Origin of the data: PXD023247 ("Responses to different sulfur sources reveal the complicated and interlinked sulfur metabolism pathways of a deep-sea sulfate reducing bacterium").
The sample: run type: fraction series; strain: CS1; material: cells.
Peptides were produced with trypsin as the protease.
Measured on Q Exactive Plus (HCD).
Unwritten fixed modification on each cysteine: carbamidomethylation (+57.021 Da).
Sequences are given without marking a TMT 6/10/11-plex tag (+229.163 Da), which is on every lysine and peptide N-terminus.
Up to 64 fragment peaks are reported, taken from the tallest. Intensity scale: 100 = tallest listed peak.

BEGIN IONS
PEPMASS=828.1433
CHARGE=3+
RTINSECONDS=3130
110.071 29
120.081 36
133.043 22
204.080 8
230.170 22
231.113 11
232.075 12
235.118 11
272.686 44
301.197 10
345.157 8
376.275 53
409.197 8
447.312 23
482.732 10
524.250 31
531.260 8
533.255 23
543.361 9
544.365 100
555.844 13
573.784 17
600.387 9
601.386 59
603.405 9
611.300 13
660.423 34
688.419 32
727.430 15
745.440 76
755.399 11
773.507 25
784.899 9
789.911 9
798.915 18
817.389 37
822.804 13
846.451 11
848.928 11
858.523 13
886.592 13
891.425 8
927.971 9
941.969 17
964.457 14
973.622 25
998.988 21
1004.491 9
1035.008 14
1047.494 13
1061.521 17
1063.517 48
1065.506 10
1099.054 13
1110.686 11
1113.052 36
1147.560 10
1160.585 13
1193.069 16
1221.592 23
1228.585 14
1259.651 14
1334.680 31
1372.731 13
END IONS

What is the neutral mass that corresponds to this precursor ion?
The m/z less the proton mass (1.00728), all multiplied by 3, is 2481.408 Da.

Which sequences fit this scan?
LGVETCDGVVIHSLIGNLK, 0.98

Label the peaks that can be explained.
imm H: 110.07
imm C(cam): 133.04
cleaved tag: 230.17
y(1): 376.28
y(8)^2+: 555.84
y(3): 603.41
y(4): 660.42
b(12)^2+: 755.40
y(5): 773.51
b(13)-H2O^2+: 789.91
b(13)^2+: 798.92
b(14)-H2O^2+: 846.45
y(6): 886.59
y(7): 973.62
b(7): 1004.49
b(8): 1061.52
y(8): 1110.69
b(9): 1160.59
b(10): 1259.65
b(11): 1372.73

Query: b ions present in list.
b7, b8, b9, b10, b11, b12 and b13.

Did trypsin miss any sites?
Count: 0.